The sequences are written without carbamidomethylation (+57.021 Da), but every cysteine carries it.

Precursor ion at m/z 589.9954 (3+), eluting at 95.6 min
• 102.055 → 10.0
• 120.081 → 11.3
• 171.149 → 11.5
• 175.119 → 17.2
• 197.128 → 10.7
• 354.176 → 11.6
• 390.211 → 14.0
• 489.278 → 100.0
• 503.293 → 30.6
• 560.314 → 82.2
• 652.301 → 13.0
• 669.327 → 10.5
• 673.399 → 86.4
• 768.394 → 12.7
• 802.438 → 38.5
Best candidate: GGANVAGAAVVVELAGLSGR
Match confidence: 0.90
Share of listed intensity explained: 81%
Observed mass: 1766.964 Da
Residues the ladder does not order: G1-A9, G16-G19
Assignments: 102.055 (Imm-E) | 175.119 (y1) | 489.278 (y5) | 560.314 (y6) | 652.301 (b9-NH3) | 669.327 (b9) | 673.399 (y7) | 768.394 (b10) | 802.438 (y8)

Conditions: Sample conditions: organism: Mycobacterium smegmatis; material: cell lysate immunoprecipitate; treatment: anti-FLAG pull-down; time: 12 h growth. The proteins had been digested by trypsin. MS/MS on orbitrap, fragmentation by HCD.